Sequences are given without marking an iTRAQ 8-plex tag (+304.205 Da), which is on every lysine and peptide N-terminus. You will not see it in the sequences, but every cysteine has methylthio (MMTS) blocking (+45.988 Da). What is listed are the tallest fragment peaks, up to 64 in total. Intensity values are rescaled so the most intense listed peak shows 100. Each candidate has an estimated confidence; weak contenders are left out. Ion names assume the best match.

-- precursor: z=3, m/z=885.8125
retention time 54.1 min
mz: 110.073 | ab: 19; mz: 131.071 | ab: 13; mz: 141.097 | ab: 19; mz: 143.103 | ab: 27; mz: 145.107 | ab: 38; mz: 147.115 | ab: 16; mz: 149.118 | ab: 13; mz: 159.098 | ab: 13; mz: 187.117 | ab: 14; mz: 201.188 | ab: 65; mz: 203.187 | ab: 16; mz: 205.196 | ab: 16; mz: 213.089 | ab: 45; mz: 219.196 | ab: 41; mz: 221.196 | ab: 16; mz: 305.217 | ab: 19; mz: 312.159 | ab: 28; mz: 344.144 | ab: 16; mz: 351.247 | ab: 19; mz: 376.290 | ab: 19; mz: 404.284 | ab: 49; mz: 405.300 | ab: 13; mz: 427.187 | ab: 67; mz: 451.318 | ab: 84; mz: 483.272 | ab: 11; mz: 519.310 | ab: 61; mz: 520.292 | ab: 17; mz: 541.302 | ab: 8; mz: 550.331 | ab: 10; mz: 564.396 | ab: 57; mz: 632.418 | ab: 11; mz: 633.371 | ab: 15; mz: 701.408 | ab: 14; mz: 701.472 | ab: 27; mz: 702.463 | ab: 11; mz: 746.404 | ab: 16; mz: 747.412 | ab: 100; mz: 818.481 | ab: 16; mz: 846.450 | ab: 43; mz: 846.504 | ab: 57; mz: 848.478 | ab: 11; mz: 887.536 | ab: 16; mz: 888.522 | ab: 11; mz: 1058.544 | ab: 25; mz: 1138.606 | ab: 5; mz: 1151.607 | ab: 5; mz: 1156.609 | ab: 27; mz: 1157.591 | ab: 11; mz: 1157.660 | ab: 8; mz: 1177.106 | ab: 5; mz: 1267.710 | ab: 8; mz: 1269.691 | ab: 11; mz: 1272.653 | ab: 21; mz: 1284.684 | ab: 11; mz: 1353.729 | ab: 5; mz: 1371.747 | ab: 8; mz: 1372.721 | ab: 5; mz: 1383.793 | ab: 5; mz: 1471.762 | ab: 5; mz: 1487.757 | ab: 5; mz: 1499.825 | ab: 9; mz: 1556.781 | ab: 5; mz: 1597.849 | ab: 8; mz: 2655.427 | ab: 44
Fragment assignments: 451.318 is y1+ +K, 564.396 is y2+ +L, 701.472 is y3+ +H, 887.536 is y4+ +W, 1284.684 is y8+, 1383.793 is y9+ +V, 1597.849 is y11+ +VD, 404.284 is b1+ +V, 519.310 is b2+ +D, 747.412 is b4+ +ID, 846.504 is b5+ +V, 1272.653 is b9+, 1371.747 is b10+ +V, 1556.781 is b12+ +QG, 541.302 is y6-H2O++, 1353.729 is b10-H2O+, 376.290 is a1+, 2655.427 is parent+, 344.144 is int(DID), 110.073 is imm H
Top candidate: VDIDVPDVDVQGPDWHLK
Assignment confidence: 0.99
Mods: only the fixed ones
Intensity explained: 43%
Cleavages seen: 12 of 17
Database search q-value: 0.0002
Protein: Neuroblast differentiation-associated protein AHNAK (AHNAK, Q09666)
Protein's organism: Homo sapiens
Residues the ladder does not order: I3-D4, P6-D7, V8-D9, Q11-G12, P13-D14

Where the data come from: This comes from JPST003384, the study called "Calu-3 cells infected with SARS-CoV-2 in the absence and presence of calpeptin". The biological source of the sample is Homo sapiens. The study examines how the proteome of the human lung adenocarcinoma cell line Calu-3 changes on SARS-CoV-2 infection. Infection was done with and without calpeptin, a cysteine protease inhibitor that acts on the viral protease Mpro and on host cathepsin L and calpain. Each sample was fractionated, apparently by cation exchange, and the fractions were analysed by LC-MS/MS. Conditions of this sample: strain: Calu-3; material: cells. Protein digestion was performed with trypsin. Spectra from TripleTOF 5600.